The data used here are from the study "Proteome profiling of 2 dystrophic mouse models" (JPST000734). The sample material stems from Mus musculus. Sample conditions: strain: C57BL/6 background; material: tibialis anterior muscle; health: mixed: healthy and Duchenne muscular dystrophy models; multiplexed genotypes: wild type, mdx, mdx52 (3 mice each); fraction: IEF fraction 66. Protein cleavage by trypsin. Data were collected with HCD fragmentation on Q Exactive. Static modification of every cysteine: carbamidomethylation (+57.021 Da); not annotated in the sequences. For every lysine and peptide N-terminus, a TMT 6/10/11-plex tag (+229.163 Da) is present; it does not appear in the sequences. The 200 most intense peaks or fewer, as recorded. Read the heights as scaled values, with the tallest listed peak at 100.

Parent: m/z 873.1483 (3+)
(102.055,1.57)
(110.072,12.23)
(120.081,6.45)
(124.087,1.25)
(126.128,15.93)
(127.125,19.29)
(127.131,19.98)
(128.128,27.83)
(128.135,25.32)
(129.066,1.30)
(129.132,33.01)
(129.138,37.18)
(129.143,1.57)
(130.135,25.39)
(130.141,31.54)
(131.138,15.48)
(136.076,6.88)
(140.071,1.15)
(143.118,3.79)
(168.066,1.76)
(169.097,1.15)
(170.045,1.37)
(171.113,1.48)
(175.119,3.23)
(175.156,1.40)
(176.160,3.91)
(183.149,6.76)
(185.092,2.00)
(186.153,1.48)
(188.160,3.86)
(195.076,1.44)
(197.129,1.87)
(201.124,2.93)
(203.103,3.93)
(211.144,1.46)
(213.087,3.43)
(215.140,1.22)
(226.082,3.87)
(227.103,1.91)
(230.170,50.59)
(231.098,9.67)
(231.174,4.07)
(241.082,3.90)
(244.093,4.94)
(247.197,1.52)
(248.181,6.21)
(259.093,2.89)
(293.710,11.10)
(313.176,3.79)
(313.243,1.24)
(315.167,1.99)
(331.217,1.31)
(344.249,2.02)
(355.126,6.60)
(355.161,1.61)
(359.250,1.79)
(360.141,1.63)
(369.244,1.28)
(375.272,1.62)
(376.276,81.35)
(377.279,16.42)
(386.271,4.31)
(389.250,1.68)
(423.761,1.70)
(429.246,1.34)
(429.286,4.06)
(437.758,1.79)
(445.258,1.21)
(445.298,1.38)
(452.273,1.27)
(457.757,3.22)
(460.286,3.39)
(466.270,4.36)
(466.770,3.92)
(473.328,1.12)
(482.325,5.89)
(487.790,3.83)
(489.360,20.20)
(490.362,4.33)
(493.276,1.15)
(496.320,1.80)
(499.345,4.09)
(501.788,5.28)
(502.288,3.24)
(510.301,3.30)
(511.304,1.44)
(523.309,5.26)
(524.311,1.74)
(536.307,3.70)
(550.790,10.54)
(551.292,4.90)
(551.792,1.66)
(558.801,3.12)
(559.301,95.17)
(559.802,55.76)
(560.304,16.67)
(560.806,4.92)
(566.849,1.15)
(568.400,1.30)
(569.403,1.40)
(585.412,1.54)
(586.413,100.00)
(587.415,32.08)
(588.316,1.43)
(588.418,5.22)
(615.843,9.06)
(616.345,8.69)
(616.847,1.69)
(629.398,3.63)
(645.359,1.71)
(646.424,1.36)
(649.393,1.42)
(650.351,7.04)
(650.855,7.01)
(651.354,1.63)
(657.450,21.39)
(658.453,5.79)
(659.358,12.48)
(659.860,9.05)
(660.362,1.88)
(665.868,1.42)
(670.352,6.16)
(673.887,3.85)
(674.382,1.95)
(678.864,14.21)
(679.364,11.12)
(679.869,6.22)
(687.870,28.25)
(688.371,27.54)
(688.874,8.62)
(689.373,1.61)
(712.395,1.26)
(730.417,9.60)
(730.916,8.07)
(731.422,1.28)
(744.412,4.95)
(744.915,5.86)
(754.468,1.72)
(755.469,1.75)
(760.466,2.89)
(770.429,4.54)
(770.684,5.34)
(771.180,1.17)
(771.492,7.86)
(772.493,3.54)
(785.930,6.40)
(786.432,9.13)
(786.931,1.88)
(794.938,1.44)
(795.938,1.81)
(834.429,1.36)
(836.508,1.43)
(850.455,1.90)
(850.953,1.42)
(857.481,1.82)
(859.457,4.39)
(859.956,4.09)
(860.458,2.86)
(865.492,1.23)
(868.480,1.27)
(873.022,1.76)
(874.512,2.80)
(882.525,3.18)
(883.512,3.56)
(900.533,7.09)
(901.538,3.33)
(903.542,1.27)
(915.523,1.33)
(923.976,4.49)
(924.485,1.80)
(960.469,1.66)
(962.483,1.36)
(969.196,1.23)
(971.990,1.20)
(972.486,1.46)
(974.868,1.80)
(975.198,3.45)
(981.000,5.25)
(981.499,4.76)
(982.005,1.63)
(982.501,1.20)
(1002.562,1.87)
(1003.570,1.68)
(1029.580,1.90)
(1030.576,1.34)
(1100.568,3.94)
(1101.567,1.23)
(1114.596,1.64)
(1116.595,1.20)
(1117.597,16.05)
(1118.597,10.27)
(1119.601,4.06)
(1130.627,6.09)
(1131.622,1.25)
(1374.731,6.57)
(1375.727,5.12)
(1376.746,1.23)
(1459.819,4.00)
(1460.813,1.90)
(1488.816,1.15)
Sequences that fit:
1. RIFNNGADLSGITEENAPLK (secure)
Elemental formula: C109[13C]8H191N29[15N]2O36 | Theoretical neutral mass: 2616.4277 Da | Bonds covered: 18 of 19 | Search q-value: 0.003 | Observed mass: 2616.423 Da
Fragment ions: 376.276: y1, 489.360: y2, 586.413: y3, 293.710: y3++, 657.450: y4, 771.492: y5, 900.533: y6, 1029.580: y7, 1130.627: y8, 1116.595: y19++, 386.271: b1, 646.424: b3, 760.466: b4, 437.758: b5++, 466.270: b6++, 1002.562: b7, 501.788: b7++, 1117.597: b8, 559.301: b8++, 615.843: b9++, 659.358: b10++, 1374.731: b11, 687.870: b11++, 744.412: b12++, 794.938: b13++, 859.457: b14++, 923.976: b15++, 981.000: b16++, 359.250: y1-NH3, 568.400: y3-H2O, 754.468: y5-NH3, 882.525: y6-H2O, 883.512: y6-NH3, 482.325: b2-NH3, 629.398: b3-NH3, 857.481: b5-NH3, 429.246: b5-NH3++, 457.757: b6-NH3++, 493.276: b7-NH3++, 1100.568: b8-NH3, 550.790: b8-NH3++, 650.351: b10-H2O++, 678.864: b11-H2O++, 785.930: b13-H2O++, 850.455: b14-H2O++, 971.990: b16-H2O++, 129.066: GA internal, 143.118: GI-CO internal, 169.097: AP internal, 171.113: GI internal, 183.149: PL-CO internal, 197.129: IT-H2O internal, 201.124: LS internal, 203.103: TE-CO internal, 211.144: PL internal, 213.087: TE-H2O internal, 215.140: IT internal, 226.082: EN-H2O internal, 231.098: TE internal, 241.082: EE-H2O internal, 244.093: EN internal, 259.093: EE internal, 360.141: TEE internal, 102.055: imm. E, 120.081: imm. F, 230.170: tag ion, 126.128: tag reporter, 127.125: tag reporter, 127.131: tag reporter, 128.128: tag reporter, 128.135: tag reporter, 129.132: tag reporter, 129.138: tag reporter, 129.143: tag reporter, 130.135: tag reporter, 130.141: tag reporter, 131.138: tag reporter, 231.174: tag ion isotope, 377.279: y1 isotope, 466.770: b6++ isotope, 490.362: y2 isotope, 502.288: b7++ isotope, 551.292: b8-NH3++ isotope, 551.792: b8-NH3++ 2nd isotope, 559.802: b8++ isotope, 560.304: b8++ 2nd isotope, 560.806: b8++ 3rd isotope, 587.415: y3 isotope, 588.418: y3 2nd isotope, 616.345: b9++ isotope, 616.847: b9++ 2nd isotope, 650.855: b10-H2O++ isotope, 651.354: b10-H2O++ 2nd isotope, 658.453: y4 isotope, 659.860: b10++ isotope, 660.362: b10++ 2nd isotope, 679.364: b11-H2O++ isotope, 679.869: b11-H2O++ 2nd isotope, 688.371: b11++ isotope, 688.874: b11++ 2nd isotope, 689.373: b11++ 3rd isotope, 744.915: b12++ isotope, 772.493: y5 isotope, 786.432: b13-H2O++ isotope, 786.931: b13-H2O++ 2nd isotope, 850.953: b14-H2O++ isotope, 859.956: b14++ isotope, 860.458: b14++ 2nd isotope, 901.538: y6 isotope, 924.485: b15++ isotope, 972.486: b16-H2O++ isotope, 981.499: b16++ isotope, 982.005: b16++ 2nd isotope, 982.501: b16++ 3rd isotope, 1003.570: b7 isotope, 1030.576: y7 isotope, 1101.567: b8-NH3 isotope, 1118.597: b8 isotope, 1119.601: b8 2nd isotope, 1131.622: y8 isotope, 1375.727: b11 isotope